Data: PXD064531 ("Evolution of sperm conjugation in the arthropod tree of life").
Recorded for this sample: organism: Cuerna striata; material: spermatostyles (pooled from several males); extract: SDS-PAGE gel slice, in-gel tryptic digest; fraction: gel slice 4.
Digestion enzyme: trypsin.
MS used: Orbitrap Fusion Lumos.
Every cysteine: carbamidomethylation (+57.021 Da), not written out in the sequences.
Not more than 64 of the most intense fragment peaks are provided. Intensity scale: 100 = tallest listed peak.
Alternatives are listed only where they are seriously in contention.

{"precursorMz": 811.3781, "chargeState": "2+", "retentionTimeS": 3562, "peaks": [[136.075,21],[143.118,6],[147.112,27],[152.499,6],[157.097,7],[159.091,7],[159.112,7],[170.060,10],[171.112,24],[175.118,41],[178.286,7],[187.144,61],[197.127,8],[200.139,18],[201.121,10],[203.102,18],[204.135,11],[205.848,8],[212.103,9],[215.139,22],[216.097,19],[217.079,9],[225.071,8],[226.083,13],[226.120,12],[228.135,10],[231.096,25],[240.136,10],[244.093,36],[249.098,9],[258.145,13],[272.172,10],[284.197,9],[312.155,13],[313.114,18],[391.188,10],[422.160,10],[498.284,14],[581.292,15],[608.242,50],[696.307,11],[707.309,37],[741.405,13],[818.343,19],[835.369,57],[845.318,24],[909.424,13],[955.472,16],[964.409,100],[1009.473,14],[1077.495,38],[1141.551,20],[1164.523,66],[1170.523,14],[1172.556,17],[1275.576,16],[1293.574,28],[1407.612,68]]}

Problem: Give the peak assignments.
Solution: 157.097 is VG internal | 175.118 is y1 | 187.144 is a2 | 197.127 is b2-18 | 200.139 is LN-28 internal | 201.121 is SL internal | 215.139 is b2 | 216.097 is NE-28 internal | 217.079 is ES internal | 226.083 is NE-18 internal | 228.135 is LN internal | 244.093 is NE internal | 312.155 is b3-17 | 391.188 is y3 | 608.242 is y5 | 707.309 is y6 | 818.343 is y7-17 | 835.369 is y7 | 964.409 is y8 | 1077.495 is y9 | 1164.523 is y10 | 1293.574 is y11 | 1407.612 is y12

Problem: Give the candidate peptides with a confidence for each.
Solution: TLNESLEQVGCSER (prob. 0.99)

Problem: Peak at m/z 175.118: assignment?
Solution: m/z 175.118 = y1; the last residue (R), charge 1+.